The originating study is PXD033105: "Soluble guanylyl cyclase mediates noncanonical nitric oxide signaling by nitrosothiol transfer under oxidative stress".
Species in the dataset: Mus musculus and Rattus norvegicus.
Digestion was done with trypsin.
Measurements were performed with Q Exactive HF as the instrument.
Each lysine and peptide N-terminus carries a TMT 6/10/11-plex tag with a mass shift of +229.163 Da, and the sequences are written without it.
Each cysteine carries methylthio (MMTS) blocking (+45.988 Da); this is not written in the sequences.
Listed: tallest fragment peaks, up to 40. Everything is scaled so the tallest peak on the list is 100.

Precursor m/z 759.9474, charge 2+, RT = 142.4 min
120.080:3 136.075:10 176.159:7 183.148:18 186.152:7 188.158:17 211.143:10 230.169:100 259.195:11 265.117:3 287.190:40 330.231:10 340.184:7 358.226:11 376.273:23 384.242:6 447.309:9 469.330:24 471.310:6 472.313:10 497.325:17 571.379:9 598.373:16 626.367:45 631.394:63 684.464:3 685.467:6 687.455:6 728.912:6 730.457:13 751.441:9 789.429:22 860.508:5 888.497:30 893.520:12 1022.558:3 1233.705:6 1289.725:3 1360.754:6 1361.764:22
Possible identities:
#1 GPLEYVPSAK, 0.99
Mods: only the fixed ones
Calculated mass: 1517.8859 Da
Share of listed intensity explained: 76%
Residues whose order the peaks leave open: P7-S8
Labelled peaks: 136.075 imm Y, 183.148 internal PL-28, 211.143 internal PL, 230.169 intact tag, 259.195 a1, 287.190 b1, 340.184 internal PLE, 376.273 y1, 384.242 b2, 447.309 y2, 469.330 a3, 497.325 b3, 598.373 a4, 626.367 b4, 631.394 y4, 730.457 y5, 789.429 b5, 860.508 a6, 888.497 b6, 893.520 y6, 1022.558 y7